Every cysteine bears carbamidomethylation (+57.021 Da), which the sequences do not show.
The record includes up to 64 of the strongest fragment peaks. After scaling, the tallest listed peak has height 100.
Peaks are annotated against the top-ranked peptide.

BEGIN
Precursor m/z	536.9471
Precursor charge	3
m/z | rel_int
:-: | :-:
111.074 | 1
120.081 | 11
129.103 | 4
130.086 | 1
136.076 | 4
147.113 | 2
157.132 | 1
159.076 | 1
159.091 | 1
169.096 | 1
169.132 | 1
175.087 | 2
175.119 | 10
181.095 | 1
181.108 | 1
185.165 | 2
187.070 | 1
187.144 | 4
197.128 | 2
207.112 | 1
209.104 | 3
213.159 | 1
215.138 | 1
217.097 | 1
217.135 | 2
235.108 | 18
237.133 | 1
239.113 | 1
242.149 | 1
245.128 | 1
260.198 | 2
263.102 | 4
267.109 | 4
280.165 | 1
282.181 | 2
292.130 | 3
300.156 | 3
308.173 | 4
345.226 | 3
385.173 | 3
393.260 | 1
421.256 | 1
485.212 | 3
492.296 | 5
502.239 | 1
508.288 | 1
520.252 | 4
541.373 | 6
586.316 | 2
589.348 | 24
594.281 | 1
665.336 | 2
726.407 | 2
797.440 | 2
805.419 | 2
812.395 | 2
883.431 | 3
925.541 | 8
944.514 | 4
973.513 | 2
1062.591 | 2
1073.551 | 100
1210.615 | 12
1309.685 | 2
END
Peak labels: 175.119 = y1 +R; 345.226 = y3 +AV; 492.296 = y4 +F; 589.348 = y5 +P; 726.407 = y6 +H; 797.440 = y7 +A; 944.514 = y8 +F; 1073.551 = y9 +E; 1210.615 = y10 +H; 1309.685 = y11 +V; 187.070 = b2 +AD; 300.156 = b3 +L; 812.395 = b7; 883.431 = b8 +A; 159.076 = a2; 181.108 = internal AH-CO; 185.165 = internal LV-CO; 209.104 = internal AH; 213.159 = internal LV; 217.135 = internal PF-CO; 237.133 = internal VH; 239.113 = internal HE-CO; 245.128 = internal PF; 267.109 = internal HE; 485.212 = internal HEFA; 120.081 = F immonium
Peptide call: ADLVHEFAHPFAVR, probability 0.99
Mass error: -0.9 ppm; Explained intensity: 67%; Protein: Cytochrome P450 107B1 (SRIMR7_04880, A0ABY3YU48); Species: Streptomyces rimosus; Measured neutral mass: 1607.819 Da; Residues the ladder does not order: A1-D2, A12-V13

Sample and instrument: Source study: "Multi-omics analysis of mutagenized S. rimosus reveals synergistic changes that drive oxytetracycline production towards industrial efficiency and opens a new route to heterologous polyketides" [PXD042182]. Derived from Streptomyces rimosus subsp. rimosus. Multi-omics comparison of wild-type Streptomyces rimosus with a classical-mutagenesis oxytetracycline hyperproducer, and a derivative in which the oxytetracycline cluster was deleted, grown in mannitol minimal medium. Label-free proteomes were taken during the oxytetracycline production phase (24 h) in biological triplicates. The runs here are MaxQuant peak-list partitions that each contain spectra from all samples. Recorded for this sample: material: cells. Enzyme: trypsin. Data acquired on Q Exactive HF. Fragment m/z values are singly charged equivalents where a charge could be assigned, and as recorded otherwise.